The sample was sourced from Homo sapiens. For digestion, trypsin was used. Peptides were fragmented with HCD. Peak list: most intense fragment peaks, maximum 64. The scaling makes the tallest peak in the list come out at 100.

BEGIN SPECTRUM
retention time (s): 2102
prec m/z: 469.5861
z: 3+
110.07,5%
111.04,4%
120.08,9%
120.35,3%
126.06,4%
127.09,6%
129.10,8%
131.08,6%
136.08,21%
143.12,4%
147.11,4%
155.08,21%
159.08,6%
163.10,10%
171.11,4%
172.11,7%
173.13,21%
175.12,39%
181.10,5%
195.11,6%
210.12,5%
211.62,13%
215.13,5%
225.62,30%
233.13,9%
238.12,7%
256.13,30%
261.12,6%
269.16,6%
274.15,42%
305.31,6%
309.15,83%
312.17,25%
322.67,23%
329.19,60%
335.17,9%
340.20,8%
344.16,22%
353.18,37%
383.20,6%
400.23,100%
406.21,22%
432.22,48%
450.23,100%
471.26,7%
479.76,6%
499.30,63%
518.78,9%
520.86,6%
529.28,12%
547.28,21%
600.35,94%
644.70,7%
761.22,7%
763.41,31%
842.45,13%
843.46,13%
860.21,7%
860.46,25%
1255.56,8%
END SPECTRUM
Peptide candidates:
- PGTPPPPYTVAPGR (near certain, 99%)
Modified residues: none; Molecular formula: C65H99N17O18; Calculated monoisotopic mass: 1405.7354 Da; Precursor error: +0.8 ppm; Share of listed intensity explained: 68%; Measured neutral mass: 1405.736 Da
Peak identities: a2 = 127.09 | internal GT-CO = 131.08 | Imm-Y = 136.08 | internal VA-CO = 143.12 | b2 = 155.08 | internal GT = 159.08 | internal VA = 171.11 | y1 = 175.12 | internal PP = 195.11 | internal PY-CO = 233.13 | b3-H2O = 238.12 | b3 = 256.13 | internal PY = 261.12 | y3-NH3 = 312.17 | y3 = 329.19 | b4-H2O = 335.17 | b4 = 353.18 | y4-NH3 = 383.20 | y4 = 400.23 | b5-H2O = 432.22 | b5 = 450.23 | y5 = 499.30 | y10-H2O++ = 518.78 | b6-H2O = 529.28 | b6 = 547.28 | y6 = 600.35 | y7 = 763.41 | y8-H2O = 842.45 | y8-H2O isotope = 843.46 | y8 = 860.46